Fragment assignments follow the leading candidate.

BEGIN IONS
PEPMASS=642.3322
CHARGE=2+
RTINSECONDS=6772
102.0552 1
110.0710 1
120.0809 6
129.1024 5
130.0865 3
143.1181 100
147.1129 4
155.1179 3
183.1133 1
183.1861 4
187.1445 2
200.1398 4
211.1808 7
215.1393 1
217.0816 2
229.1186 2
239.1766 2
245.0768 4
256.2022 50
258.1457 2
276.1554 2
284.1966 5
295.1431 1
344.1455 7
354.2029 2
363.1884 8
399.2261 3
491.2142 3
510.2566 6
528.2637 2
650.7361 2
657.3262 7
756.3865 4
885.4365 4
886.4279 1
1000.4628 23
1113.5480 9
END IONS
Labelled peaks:
147.1129  y1
276.1554  y2
363.1884  y3
510.2566  y4
657.3262  y5
756.3865  y6
885.4365  y7
1000.4628  y8
1113.5480  y9
284.1966  b2
399.2261  b3
528.2637  b4
129.1024  y1-H2O
130.0865  y1-NH3
258.1457  y2-H2O
143.1181  a1
256.2022  a2
217.0816  SE internal
229.1186  LD internal
245.0768  DE internal
295.1431  FF internal
344.1455  DEV internal
491.2142  DEVF internal
102.0552  imm. E
120.0809  imm. F
What it could be:
1) (cam)-LLDEVFFSEK - probable
Modifications: carbamidomethylation on the N-terminus; Molecular formula: C60H90N12O19; Monoisotopic mass: 1282.6445 Da; Share of listed intensity explained: 90%; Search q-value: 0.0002; Source protein: Proteasome subunit alpha type-4 (PSMA4, P25789); Residues: 55-64; Observed mass: 1282.650 Da; Residues the ladder does not order: none

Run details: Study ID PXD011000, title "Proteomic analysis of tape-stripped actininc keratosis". The origin of the sample is Homo sapiens. Experimental condition: material: skin stratum corneum (tape strip); clinical group: normal skin. Proteins were subjected to digestion with trypsin. Tandem mass spectra were obtained on Q Exactive by means of HCD fragmentation.